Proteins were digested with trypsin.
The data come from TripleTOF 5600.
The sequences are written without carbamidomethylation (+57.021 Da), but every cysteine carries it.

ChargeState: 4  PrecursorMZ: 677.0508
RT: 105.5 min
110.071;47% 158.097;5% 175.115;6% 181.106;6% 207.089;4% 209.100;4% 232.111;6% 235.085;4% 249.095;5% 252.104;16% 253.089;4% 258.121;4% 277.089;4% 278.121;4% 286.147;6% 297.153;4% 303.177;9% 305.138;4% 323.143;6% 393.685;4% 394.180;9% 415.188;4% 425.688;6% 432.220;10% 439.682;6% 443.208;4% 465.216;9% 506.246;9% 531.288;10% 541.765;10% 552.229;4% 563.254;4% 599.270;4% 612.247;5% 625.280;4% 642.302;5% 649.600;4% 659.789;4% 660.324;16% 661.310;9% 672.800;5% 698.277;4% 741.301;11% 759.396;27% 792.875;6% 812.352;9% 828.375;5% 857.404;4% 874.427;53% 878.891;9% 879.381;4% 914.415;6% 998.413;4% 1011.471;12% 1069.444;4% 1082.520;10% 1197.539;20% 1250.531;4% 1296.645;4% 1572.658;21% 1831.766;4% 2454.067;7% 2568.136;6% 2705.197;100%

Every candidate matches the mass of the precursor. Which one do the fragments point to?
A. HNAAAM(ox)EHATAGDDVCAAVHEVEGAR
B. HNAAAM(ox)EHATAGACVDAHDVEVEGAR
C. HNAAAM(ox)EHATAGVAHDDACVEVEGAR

B, which is HNAAAM(ox)EHATAGACVDAHDVEVEGAR.

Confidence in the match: very high
Annotated peaks:
m/z 110.071: immonium H
m/z 235.085: b2-NH3
m/z 252.104: b2
m/z 286.147: y3-NH3
m/z 303.177: y3
m/z 305.138: b3-H2O
m/z 323.143: b3
m/z 394.180: b4
m/z 415.188: y4-NH3
m/z 432.220: y4
m/z 439.682: b8 2+
m/z 465.216: b5
m/z 506.246: y9 2+
m/z 531.288: y5
m/z 541.765: y10 2+
m/z 552.229: b11-H2O 2+
m/z 599.270: y11 2+
m/z 612.247: b6
m/z 625.280: b13 2+
m/z 649.600: b19 3+
m/z 660.324: y6
m/z 672.800: p-NH3 4+
m/z 741.301: b7
m/z 759.396: y7
m/z 828.375: y16 2+
m/z 857.404: y8-NH3
m/z 874.427: y8
m/z 878.891: y17 2+
m/z 914.415: y18 2+
m/z 1011.471: y9
m/z 1082.520: y10
m/z 1197.539: y11
m/z 1831.766: b18
m/z 2454.067: y24
m/z 2568.136: y25